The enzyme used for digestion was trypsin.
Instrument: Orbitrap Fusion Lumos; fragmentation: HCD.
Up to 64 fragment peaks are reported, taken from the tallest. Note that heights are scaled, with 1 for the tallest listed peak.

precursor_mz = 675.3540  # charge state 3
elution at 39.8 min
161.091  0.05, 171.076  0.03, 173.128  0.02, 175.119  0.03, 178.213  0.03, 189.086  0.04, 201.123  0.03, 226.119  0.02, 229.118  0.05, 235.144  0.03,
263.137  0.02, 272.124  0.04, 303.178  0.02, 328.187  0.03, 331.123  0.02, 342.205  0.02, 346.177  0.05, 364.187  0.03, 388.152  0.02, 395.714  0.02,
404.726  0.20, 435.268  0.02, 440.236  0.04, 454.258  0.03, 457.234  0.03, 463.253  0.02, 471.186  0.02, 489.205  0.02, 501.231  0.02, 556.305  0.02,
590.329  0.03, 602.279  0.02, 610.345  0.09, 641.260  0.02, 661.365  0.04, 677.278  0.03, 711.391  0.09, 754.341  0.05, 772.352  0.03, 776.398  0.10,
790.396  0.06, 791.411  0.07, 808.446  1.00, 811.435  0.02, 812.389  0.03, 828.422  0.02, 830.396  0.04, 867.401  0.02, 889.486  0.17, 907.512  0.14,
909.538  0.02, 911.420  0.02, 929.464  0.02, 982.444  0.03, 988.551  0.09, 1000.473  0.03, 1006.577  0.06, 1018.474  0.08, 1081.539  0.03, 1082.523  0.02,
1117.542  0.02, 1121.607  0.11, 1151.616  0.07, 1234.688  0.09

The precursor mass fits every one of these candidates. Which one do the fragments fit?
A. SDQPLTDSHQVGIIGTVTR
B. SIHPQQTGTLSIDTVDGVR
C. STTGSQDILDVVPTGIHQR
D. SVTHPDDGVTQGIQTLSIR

C = STTGSQDILDVVPTGIHQR. Totals of matched b and y ions: 2 for A, 3 for B, 16 for C and 1 for D.

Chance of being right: 99%
Marked peaks: a2 at 161.091 | b2-H2O at 171.076 | y1 at 175.119 | b2 at 189.086 | internal DI-CO at 201.123 | internal DI at 229.118 | b3-H2O at 272.124 | y2 at 303.178 | internal LDV at 328.187 | internal SQD at 331.123 | internal DIL at 342.205 | y7-H2O++ at 395.714 | y7++ at 404.726 | y3 at 440.236 | y8++ at 454.258 | y5 at 610.345 | b7 at 677.278 | y6 at 711.391 | b8-H2O at 772.352 | y7-NH3 at 791.411 | y7 at 808.446 | y8-H2O at 889.486 | y8 at 907.512 | y9-H2O at 988.551 | b10-H2O at 1000.473 | y9 at 1006.577 | b10 at 1018.474 | b11 at 1117.542 | y10 at 1121.607 | y11 at 1234.688